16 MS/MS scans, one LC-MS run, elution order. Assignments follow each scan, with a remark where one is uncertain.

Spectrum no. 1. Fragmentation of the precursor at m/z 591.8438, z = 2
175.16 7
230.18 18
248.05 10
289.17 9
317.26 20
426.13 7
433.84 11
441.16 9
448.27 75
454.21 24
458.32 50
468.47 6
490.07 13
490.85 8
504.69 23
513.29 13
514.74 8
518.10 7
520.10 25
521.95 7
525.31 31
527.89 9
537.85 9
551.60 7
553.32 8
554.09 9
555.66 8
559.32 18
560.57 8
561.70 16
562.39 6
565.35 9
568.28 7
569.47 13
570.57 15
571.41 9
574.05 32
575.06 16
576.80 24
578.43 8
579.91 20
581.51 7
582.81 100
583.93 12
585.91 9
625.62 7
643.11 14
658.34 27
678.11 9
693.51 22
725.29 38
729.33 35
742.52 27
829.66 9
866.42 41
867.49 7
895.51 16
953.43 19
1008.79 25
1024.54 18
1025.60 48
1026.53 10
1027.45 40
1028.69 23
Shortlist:
* [+229.1629]-SHAAEK[+42.0106]LR: 0.99
Formula: C48[13C]4H88N15[15N]O15
Bonds covered: 6 of 7
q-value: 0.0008
From protein: Nibrin (NBN, O60934)
Peak assignments: 175.16 is y1, 458.32 is y3, 658.34 is y5, 729.33 is y6, 866.42 is y7, 433.84 is y7++, 317.26 is b1, 454.21 is b2, 525.31 is b3, 725.29 is b5, 895.51 is b6, 448.27 is b6++, 289.17 is a1, 426.13 is a2, 568.28 is a4, 582.81 is precursor-H2O++

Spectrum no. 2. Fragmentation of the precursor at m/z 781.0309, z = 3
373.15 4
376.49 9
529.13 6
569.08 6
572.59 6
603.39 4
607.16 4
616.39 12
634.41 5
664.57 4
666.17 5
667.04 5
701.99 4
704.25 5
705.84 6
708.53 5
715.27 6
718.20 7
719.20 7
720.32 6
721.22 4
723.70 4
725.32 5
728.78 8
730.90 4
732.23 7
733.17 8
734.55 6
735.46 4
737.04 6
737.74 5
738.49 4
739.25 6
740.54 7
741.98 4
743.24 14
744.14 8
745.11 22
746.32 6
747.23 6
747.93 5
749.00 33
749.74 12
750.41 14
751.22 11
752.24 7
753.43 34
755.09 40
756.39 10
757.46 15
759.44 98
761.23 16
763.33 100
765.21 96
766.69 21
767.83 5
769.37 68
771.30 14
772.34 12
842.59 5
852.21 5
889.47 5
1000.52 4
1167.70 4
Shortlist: unknown

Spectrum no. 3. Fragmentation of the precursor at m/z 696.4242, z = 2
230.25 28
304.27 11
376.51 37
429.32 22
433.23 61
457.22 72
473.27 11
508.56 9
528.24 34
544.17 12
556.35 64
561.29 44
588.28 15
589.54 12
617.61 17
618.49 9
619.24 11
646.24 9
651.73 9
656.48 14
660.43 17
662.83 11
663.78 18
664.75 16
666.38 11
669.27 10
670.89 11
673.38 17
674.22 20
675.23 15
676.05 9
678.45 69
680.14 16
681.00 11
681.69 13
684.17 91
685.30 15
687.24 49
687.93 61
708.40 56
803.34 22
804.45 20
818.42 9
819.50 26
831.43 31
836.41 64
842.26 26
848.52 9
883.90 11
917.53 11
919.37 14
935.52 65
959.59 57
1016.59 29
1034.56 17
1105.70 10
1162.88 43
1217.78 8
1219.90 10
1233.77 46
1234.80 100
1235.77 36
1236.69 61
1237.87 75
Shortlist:
* [+229.1629]-GK[+42.0106]VQFQGK[+229.1629]: 0.99
Formula: C58[13C]8H108N14[15N]2O16
Bonds covered: 7 of 7
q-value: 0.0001
From protein: Lupus La protein (SSB, P05455)
Peak assignments: 433.23 is y2, 561.29 is y3, 708.40 is y4, 836.41 is y5, 935.52 is y6, 1105.70 is y7, 457.22 is b2, 556.35 is b3, 831.43 is b5, 959.59 is b6, 1016.59 is b7, 917.53 is y6-H2O, 666.38 is b4-H2O, 429.32 is a2, 528.24 is a3, 687.24 is precursor-H2O++

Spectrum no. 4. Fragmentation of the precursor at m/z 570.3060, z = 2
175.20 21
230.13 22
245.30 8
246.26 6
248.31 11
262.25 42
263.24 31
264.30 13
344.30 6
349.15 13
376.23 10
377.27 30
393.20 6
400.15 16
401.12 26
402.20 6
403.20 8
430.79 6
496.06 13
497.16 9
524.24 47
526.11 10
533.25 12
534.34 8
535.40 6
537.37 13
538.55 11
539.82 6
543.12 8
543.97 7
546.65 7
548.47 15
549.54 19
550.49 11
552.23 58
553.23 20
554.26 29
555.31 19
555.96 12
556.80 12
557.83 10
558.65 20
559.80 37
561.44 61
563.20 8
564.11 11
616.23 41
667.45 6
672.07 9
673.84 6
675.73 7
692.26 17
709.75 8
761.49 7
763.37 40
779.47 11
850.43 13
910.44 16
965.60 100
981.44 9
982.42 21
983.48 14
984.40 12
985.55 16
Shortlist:
* [+229.1629]-FFPASADR: 0.85
* something else: 0.15
Formula: C50[13C]4H79N12[15N]O14
Bonds covered: 6 of 7
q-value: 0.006
From protein: Protein disulfide-isomerase (P4HB, P07237)
Peak assignments: 175.20 is y1, 616.23 is y6, 763.37 is y7, 377.27 is b1, 524.24 is b2, 692.26 is b4, 779.47 is b5, 850.43 is b6, 965.60 is b7, 344.30 is y3-NH3, 761.49 is b5-H2O, 349.15 is a1, 561.44 is precursor-H2O++

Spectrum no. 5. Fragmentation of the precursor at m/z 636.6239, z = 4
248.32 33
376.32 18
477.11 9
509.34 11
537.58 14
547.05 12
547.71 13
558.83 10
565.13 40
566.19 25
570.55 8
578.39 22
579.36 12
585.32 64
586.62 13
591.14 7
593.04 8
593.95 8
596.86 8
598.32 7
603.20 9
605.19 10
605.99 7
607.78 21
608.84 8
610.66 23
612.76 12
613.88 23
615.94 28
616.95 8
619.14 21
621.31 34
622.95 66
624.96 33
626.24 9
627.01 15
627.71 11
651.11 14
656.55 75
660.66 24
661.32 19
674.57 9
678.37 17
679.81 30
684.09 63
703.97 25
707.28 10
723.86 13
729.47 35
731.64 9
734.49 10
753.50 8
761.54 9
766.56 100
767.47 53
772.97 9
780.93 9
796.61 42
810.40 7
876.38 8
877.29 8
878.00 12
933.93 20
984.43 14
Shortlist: not identified

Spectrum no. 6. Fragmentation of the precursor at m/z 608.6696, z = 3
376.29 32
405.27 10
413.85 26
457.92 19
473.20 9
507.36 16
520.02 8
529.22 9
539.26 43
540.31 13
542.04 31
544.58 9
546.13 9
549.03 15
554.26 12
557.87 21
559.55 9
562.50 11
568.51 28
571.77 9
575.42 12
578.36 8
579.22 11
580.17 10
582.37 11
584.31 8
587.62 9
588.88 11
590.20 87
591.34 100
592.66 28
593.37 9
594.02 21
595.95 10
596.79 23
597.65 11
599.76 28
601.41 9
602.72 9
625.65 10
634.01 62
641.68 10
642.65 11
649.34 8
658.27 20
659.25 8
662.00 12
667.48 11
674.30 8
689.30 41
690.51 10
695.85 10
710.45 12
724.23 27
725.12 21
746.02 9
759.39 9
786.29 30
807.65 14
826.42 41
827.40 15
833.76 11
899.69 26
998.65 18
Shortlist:
* [+229.1629]-LWEQLVHFHVMR: 0.99
Formula: C83[13C]4H131N22[15N]O18S
Bonds covered: 7 of 11
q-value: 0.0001
From protein: Proteasome assembly chaperone 4 (PSMG4, Q5JS54)
Peak assignments: 405.27 is y3, 542.04 is y4, 689.30 is y5, 826.42 is y6, 413.85 is y6++, 520.02 is y8++, 529.22 is b2, 658.27 is b3, 786.29 is b4, 998.65 is b6, 568.51 is b7++, 710.45 is b9++, 602.72 is precursor-H2O+++, 659.25 is b3 isotope, 827.40 is y6 isotope

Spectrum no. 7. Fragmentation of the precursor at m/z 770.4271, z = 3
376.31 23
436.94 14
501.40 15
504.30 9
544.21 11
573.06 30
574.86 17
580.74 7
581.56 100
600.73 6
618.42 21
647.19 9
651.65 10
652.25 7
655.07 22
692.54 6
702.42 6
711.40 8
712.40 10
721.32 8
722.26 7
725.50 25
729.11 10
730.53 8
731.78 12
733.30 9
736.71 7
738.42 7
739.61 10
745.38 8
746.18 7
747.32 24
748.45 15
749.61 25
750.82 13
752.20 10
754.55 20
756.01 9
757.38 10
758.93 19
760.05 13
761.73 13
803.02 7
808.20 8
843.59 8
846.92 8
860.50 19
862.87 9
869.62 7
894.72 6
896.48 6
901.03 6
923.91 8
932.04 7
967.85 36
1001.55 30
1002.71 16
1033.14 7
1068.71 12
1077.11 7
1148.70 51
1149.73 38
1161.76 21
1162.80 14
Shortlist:
* [+229.1629]-VLMEK[+42.0106]EFPGFLENQK[+229.1629]: 0.99
Formula: C101[13C]8H171N21[15N]2O29S
Bonds covered: 8 of 14
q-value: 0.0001
From protein: Protein S100-A10 (S100A10, P60903)
Peak assignments: 376.31 is y1, 618.42 is y3, 747.32 is y4, 860.50 is y5, 1161.76 is y8, 581.56 is y8++, 655.07 is y9++, 702.42 is b4, 436.94 is b5++, 1001.55 is b6, 501.40 is b6++, 1148.70 is b7, 574.86 is b7++, 725.50 is b10++, 846.92 is b12++, 967.85 is b14++, 843.59 is y5-NH3, 504.30 is y2 or y6++, 748.45 is y4 isotope, 1002.71 is b6 isotope, 1149.73 is b7 isotope, 1162.80 is y8 isotope

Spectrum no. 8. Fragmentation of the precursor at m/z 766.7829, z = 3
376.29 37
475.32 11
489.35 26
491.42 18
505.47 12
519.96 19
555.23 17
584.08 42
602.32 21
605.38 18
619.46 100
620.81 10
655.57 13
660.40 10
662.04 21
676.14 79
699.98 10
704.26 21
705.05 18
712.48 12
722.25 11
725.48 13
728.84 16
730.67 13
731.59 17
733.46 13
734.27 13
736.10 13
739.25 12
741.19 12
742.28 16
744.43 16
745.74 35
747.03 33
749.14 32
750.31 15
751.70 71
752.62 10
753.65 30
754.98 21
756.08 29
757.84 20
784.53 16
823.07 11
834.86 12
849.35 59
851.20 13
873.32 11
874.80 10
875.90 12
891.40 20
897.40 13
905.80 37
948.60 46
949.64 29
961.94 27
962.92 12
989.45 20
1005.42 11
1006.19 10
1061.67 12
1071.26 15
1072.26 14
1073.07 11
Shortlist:
* [+229.1629]-VIVGGVDLLAK[+42.0106]AEEQEK[+229.1629]: 0.45
* something else: 0.55
Peak assignments: 376.29 is y1, 505.47 is y2, 891.40 is y5, 602.32 is y8++, 851.20 is y13++, 655.57 is b5, 584.08 is b10++, 744.43 is y4-H2O

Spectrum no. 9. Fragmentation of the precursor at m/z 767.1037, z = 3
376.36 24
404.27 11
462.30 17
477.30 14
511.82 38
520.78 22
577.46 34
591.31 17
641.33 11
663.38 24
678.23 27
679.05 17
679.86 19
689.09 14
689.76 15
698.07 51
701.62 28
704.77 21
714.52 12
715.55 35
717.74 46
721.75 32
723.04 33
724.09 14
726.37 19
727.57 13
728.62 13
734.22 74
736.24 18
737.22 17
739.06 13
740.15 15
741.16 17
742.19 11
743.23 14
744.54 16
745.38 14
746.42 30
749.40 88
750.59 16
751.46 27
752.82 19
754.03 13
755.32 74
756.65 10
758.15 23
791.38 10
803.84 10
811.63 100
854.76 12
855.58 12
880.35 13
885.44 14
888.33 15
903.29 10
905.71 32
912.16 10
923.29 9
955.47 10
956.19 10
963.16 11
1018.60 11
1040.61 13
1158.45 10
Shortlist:
* [+229.1629]-ALNVVQSVLQINLSNSTNR: 0.90
Formula: C95[13C]4H172N29[15N]O32
Bonds covered: 12 of 18
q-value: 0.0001
From protein: Nucleolar protein 8 (NOL8, Q76FK4)
Peak assignments: 477.30 is y4, 591.31 is y5, 678.23 is y6, 791.38 is y7, 1018.60 is y9, 679.86 is y12++, 723.04 is y13++, 726.37 is b5, 1040.61 is b8, 577.46 is b9++, 641.33 is b10++, 698.07 is b11++, 755.32 is b12++, 811.63 is b13++, 912.16 is b15++, 955.47 is b16++, 888.33 is y8-NH3

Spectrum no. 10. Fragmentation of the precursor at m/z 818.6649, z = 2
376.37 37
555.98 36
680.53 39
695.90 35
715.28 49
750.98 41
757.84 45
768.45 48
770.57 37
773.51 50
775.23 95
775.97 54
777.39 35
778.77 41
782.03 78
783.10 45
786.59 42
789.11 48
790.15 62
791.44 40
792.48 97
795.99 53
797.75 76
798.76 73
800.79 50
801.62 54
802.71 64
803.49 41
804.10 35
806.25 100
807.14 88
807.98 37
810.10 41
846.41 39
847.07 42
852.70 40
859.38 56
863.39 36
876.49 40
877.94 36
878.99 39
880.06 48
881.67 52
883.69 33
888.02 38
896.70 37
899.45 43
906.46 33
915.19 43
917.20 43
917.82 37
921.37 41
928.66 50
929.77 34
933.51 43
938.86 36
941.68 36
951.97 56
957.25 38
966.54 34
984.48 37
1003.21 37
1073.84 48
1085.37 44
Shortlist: unassigned

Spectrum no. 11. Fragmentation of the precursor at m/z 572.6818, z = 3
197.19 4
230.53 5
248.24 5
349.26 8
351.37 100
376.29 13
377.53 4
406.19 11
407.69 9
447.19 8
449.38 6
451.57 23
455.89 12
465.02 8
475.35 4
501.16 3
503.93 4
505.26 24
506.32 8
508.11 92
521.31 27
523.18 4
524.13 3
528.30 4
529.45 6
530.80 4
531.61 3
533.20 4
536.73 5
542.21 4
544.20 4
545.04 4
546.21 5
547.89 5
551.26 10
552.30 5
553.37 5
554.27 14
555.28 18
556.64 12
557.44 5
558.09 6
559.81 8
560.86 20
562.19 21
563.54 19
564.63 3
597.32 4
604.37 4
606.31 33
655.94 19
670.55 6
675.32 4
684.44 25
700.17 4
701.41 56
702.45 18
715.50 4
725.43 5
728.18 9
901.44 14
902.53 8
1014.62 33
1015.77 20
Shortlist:
* [+229.1629]-NGTIISIILGVGSSR: 0.90
* [+229.1629]-SVLWWLPVEK[+229.1629] as its M+1 isotope: 0.05
Another sequence also explains some of the peaks.
Formula: C72[13C]4H135N20[15N]O23
Bonds covered: 7 of 14
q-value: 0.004
From protein: Nucleotidyltransferase MB21D2 (MB21D2, Q8IYB1)
Peak assignments, assuming the first: 349.26 is y3, 406.19 is y4, 505.26 is y5, 562.19 is y6, 675.32 is y7, 901.44 is y9, 451.57 is y9++, 551.26 is y11++, 521.31 is b8++, 606.31 is b10++, 655.94 is b11++, 684.44 is b12++, 544.20 is y6-H2O, 455.89 is b7-H2O++, 728.18 is b13++ or b5, 506.32 is y5 isotope, 902.53 is y9 isotope

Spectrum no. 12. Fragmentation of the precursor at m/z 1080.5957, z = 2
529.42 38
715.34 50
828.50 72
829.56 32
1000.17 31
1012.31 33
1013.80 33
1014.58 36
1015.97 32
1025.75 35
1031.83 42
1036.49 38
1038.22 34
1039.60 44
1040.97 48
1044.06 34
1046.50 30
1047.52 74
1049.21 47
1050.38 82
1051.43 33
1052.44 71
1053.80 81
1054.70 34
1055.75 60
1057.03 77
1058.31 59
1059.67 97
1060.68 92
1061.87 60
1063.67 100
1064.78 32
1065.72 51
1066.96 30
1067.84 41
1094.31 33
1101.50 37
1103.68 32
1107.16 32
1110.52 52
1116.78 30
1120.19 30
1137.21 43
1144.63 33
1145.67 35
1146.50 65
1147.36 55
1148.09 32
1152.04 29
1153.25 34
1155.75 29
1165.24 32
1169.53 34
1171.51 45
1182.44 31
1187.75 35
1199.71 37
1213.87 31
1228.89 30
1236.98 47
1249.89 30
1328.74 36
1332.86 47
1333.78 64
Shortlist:
* [+229.1629]-GLEWLWSPQIVGLYNR: 0.90
Formula: C100[13C]4H155N24[15N]O25
Bonds covered: 5 of 15
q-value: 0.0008
From protein: Plakophilin-3 (PKP3, Q9Y446)
Peak assignments: 1059.67 is y9, 1146.50 is y10, 1332.86 is y11, 529.42 is b3, 715.34 is b4, 828.50 is b5, 1014.58 is b6, 1101.50 is b7, 829.56 is b5 isotope, 1147.36 is y10 isotope

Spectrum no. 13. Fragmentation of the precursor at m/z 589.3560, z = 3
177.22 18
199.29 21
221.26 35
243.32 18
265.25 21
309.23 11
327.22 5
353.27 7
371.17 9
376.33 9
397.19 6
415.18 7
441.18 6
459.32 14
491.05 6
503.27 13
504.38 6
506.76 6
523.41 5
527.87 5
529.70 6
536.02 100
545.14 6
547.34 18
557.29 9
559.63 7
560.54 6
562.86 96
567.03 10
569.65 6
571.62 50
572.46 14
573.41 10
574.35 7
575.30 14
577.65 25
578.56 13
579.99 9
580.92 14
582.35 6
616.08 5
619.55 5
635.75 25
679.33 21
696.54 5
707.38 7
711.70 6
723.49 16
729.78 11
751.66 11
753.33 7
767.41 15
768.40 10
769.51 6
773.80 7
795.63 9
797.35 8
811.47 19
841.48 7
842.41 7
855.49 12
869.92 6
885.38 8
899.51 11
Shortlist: unidentified

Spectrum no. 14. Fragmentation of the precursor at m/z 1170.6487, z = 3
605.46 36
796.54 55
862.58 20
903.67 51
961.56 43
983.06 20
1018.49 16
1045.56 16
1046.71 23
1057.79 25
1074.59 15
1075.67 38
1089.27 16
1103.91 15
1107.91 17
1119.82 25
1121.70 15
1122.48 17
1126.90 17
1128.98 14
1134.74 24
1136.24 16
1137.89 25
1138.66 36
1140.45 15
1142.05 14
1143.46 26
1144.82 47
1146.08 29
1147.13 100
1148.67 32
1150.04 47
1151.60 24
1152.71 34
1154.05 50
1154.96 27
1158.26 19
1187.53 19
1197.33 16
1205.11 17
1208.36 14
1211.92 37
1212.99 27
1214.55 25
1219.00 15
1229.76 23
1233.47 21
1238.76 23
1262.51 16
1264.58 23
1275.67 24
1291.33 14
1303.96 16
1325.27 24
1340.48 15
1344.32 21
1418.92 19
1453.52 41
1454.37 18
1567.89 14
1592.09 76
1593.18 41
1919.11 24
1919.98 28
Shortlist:
* [+229.1629]-FLDGNELTLADC[+57.0215]NLLPK[+42.0106]LHIVQVVC[+57.0215]K[+229.1629]: 0.90
Formula: C152[13C]8H263N37[15N]2O44S2
Bonds covered: 11 of 25
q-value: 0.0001
From protein: Chloride intracellular channel protein 1 (CLIC1, O00299)
Peak assignments: 862.58 is y5, 961.56 is y6, 1074.59 is y7, 1211.92 is y8, 1592.09 is y11, 796.54 is y11++, 1046.71 is y15++, 1453.52 is y23++, 1045.56 is y25+++, 605.46 is b3, 1018.49 is b7, 1119.82 is b8, 1418.92 is b11, 903.67 is b14++, 1919.11 is b15, 1150.04 is b18++, 1219.00 is b19++, 1057.79 is y7-NH3, 1212.99 is y8 isotope, 1593.18 is y11 isotope, 1919.98 is b15 isotope

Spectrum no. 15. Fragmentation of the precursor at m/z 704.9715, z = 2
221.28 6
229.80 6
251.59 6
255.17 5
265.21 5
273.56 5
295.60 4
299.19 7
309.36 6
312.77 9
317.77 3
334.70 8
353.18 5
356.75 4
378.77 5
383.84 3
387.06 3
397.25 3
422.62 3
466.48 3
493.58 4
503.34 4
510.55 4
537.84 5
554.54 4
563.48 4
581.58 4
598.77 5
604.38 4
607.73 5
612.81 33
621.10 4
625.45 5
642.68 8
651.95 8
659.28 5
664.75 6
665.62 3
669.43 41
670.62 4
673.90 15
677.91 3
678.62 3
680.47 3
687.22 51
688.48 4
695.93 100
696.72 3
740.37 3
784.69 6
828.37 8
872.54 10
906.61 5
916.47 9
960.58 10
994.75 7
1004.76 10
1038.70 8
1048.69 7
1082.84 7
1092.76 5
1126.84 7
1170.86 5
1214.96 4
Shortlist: no peptide assigned

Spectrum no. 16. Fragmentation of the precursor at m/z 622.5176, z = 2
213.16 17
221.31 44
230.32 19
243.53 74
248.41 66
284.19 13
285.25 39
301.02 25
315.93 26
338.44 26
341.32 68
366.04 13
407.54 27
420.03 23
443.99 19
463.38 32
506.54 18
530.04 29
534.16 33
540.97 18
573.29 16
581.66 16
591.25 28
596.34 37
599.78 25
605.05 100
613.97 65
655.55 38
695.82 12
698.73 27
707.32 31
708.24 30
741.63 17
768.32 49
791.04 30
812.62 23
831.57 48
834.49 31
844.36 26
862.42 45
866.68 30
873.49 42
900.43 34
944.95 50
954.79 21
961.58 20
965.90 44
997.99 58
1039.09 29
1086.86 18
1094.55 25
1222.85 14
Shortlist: unidentified

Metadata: This sample is of Homo sapiens origin. Conditions of this sample: material: cells; health: high grade serous ovarian cancer; extract: acetyl-lysine peptide enrichment (acetylome); multiplexed conditions: cell line pairs (platinum-sensitive and resistant), carboplatin 8 h, 24 h or vehicle, plus bridge channel. The peptides result from digestion with trypsin. Fragmentation: CID; instrument: Orbitrap Fusion. Low-resolution MS/MS; allow 0.5 m/z on fragment masses.